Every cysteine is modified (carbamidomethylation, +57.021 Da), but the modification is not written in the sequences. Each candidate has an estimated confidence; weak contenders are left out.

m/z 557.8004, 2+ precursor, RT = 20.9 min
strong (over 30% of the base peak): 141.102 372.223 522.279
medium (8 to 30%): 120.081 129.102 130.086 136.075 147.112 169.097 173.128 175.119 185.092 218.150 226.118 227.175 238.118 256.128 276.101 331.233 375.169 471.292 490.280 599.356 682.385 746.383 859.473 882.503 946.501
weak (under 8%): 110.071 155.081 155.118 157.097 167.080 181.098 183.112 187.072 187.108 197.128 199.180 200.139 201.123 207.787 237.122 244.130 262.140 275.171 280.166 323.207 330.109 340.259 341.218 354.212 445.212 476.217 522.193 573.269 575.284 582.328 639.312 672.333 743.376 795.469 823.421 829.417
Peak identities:
y1-H2O: 129.102
y1-NH3: 130.086
a2: 141.102
y1: 147.112
internal-PG: 155.081
internal-PS-CO: 157.097
internal-PS-H2O: 167.080
b2: 169.097
internal-PS: 185.092
internal-VP: 197.128
y2-H2O: 200.139
y2-NH3: 201.123
y2: 218.150
internal-PGA: 226.118
b3-H2O: 238.118
b3: 256.128
y3: 275.171
internal-M(+15.99)Q: 276.101
y4-H2O: 354.212
y4: 372.223
internal-M(+15.99)QV: 375.169
internal-PSIM(+15.99): 445.212
y5: 471.292
internal-SIM(+15.99)Q: 476.217
y10-CH4SO^2: 490.280
y10^2: 522.279
internal-PSIM(+15.99)Q: 573.269
y6-NH3: 582.328
y6: 599.356
internal-PSIM(+15.99)QV: 672.333
y7-CH4SO: 682.385
b7: 743.376
y7: 746.383
y8-CH4SO: 795.469
y8: 859.473
y9-CH4SO: 882.503
y9: 946.501
Peptide matches:
* APSIM(+15.99)QVPGAK	99%
Theoretical neutral mass: 1113.5852 Da; Precursor mass error: +0.9 ppm; Explained intensity: 74%; Backbone bonds with an ion: 10 of 10

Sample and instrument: The digestion used trypsin. Instrument: Q Exactive (fragmentation by HCD).